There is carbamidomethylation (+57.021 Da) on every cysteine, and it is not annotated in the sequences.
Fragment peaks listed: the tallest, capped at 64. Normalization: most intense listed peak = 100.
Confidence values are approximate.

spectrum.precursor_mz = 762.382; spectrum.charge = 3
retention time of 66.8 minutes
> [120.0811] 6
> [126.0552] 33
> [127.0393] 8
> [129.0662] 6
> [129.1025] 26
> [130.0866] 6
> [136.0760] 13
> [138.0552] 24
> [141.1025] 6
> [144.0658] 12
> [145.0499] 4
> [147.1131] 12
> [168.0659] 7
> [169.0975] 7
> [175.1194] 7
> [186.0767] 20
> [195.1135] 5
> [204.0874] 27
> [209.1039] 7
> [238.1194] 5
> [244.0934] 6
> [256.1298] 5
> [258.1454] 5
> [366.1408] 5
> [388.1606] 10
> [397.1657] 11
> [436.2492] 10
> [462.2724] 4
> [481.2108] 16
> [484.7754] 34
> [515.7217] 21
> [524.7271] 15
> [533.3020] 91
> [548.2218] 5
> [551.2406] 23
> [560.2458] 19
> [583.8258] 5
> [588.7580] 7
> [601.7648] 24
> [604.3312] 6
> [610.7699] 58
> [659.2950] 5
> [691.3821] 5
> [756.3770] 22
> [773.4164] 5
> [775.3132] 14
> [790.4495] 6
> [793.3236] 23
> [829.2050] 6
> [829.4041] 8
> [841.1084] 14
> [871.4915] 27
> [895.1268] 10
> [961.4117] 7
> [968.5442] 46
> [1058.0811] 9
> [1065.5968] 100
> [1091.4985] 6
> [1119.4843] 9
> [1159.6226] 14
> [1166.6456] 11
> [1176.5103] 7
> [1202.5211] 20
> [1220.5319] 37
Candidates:
#1 HADSHSGTPASATPPPAVSAAVEK (90%)
Modifications: none
Monoisotopic mass: 2284.1084 Da
Bond coverage: 11 of 23
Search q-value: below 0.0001
Order taken from the database: H1-A2, D3-H5, S6-T8, P9-A10, P16-V18, S19-E23
Matched peaks: 129.1025 y1-H2O, 130.0866 y1-NH3, 141.1025 int. PA-CO, 147.1131 y1, 169.0975 int. PA, 195.1135 int. PP, 209.1039 b2, 238.1194 int. GTP-H2O, 256.1298 int. GTP, 258.1454 y2-H2O, 388.1606 b8-H2O++, 397.1657 b8++, 436.2492 y9++, 462.2724 int. PPPAV, 481.2108 b10++, 484.7754 y10++, 515.7217 b11-H2O++, 524.7271 b11++, 533.3020 y11++, 548.2218 b5, 551.2406 b12-H2O++, 560.2458 b12++, 583.8258 y12++, 601.7648 b13-H2O++, 604.3312 y6, 610.7699 b13++, 659.2950 b14++, 756.3770 prec-H2O+++, 775.3132 b8-H2O, 793.3236 b8, 871.4915 y9, 961.4117 b10, 968.5442 y10, 1065.5968 y11, 1119.4843 b12, 1166.6456 y12, 1202.5211 b13-H2O, 1220.5319 b13

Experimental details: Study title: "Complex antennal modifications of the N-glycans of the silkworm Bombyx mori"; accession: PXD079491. This one is from Bombyx mori. The sample: extract: HILIC glycopeptide enrichment, trypsin in-solution digest. Protease for the digest: trypsin. Measured on Q Exactive HF (HCD).